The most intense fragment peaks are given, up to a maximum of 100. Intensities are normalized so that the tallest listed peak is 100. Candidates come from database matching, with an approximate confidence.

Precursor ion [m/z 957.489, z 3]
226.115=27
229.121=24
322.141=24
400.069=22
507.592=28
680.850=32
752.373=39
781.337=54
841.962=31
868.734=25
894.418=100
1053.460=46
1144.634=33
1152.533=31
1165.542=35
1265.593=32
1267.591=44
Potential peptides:
1. AAQDGTAGAYFVLLLITDGVLSDMEATK 60%
2. none of these 40%
Observed mass: 2869.445 Da
Annotated peaks:
781.337,y7
894.418,y8
1053.460,b11
1152.533,b12
1165.542,y11
1265.593,b13

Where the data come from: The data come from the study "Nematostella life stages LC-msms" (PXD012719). The biological material was derived from Nematostella vectensis. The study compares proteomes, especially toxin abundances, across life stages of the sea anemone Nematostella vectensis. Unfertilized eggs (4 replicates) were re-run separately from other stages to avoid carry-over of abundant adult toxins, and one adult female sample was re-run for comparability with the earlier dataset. The protein sample was treated with trypsin for digestion. Source instrument: Q Exactive. Where isotope peaks gave a fragment's charge, it was converted to its singly charged m/z.